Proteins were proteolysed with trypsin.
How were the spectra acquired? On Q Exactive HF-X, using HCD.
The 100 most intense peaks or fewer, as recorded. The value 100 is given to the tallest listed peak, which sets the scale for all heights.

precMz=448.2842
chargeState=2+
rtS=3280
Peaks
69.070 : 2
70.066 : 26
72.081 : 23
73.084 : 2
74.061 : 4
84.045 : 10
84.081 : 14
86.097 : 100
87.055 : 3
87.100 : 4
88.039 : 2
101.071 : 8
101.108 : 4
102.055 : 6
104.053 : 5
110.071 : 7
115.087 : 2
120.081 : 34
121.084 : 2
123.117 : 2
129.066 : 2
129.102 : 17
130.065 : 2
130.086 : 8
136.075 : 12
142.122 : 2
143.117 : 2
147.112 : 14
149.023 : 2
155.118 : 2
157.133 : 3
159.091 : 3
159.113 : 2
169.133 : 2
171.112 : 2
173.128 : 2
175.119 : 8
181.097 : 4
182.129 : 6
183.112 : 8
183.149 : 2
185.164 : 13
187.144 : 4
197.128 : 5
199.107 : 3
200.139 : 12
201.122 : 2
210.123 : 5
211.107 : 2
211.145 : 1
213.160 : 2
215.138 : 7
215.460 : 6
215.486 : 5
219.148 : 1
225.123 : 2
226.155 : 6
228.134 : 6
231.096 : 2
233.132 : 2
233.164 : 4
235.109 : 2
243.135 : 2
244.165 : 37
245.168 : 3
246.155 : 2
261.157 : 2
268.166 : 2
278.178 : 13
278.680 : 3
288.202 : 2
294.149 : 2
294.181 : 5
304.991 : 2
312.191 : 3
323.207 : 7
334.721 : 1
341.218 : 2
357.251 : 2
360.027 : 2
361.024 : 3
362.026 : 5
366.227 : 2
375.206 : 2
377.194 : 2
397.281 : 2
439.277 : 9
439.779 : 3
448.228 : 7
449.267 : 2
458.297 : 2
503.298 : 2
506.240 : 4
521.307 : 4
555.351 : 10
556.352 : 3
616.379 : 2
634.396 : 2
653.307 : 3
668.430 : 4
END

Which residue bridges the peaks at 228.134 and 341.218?
The spacing of 113.084 matches leucine or isoleucine (L/I), whose residue mass is 113.084.

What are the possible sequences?
QVLPTIPK [high]

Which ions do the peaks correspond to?
70.066: Imm-P
72.081: Imm-V
73.084: Imm-V 13C
74.061: Imm-T
84.045: Imm-Q-NH3
84.081: Imm-K-NH3
86.097: Imm-L/I
87.100: Imm-L/I 13C
101.071: a1
101.108: Imm-K
129.102: y1-H2O
130.086: y1-NH3
147.112: y1
171.112: int(PT-CO)
181.097: int(PT-H2O)
183.149: int(LP-CO)
185.164: int(VL-CO)
187.144: int(TI-CO)
197.128: int(TI-H2O)
199.107: int(PT)
200.139: a2
210.123: b2-H2O
211.107: b2-NH3
211.145: int(LP)
213.160: int(VL)
215.138: int(TI)
226.155: y2-H2O
228.134: b2
244.165: y2
245.168: y2 13C
278.178: y5++
278.680: y5++ 13C
294.181: int(LPT-H2O)
312.191: int(LPT)
323.207: b3-H2O
334.721: y6++
341.218: b3
357.251: y3
439.277: p-H2O++
439.779: p-H2O++ 13C
458.297: y4
521.307: b5-H2O
555.351: y5
556.352: y5 13C
634.396: b6-H2O
668.430: y6

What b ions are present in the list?
b2 and b3.

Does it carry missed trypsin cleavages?
None.

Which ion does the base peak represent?
m/z 86.097 is labelled Imm-L/I, which refers to the immonium ion of leucine or isoleucine.

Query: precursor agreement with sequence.
Referenced to the computed m/z of 448.2842, the error is 0.0 ppm.